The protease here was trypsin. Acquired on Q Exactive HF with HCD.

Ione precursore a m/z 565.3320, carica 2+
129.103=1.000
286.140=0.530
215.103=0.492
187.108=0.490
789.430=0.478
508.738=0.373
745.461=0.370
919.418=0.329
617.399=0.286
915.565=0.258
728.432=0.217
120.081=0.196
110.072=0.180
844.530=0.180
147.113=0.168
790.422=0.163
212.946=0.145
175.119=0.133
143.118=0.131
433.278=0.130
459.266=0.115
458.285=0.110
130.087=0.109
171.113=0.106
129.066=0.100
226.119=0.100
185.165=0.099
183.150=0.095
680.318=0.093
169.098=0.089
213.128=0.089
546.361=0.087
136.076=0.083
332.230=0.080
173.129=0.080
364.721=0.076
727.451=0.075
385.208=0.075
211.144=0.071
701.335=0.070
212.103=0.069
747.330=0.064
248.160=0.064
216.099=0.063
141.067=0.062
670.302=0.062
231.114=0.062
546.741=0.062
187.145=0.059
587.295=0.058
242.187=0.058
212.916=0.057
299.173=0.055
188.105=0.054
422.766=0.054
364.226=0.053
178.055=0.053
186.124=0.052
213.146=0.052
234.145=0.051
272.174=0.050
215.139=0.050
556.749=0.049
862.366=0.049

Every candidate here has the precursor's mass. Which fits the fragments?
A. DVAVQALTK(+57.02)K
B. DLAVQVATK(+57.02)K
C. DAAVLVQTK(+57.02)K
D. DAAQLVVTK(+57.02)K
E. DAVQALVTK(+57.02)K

Option A.

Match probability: 90%
Annotation:
mz,ion
129.103,y1-18
286.140,b3
215.103,b2
187.108,a2
745.461,y6
617.399,y5
915.565,y8
728.432,y6-17
844.530,y7
147.113,y1
143.118,VA-28 internal
433.278,y3
458.285,y8^2
130.087,y1-17
171.113,VA internal
546.361,y4
332.230,y2
364.721,y6-17^2
727.451,y6-18
385.208,b4
187.145,LT-28 internal
299.173,AVQ internal
422.766,y7^2
364.226,y6-18^2
215.139,LT internal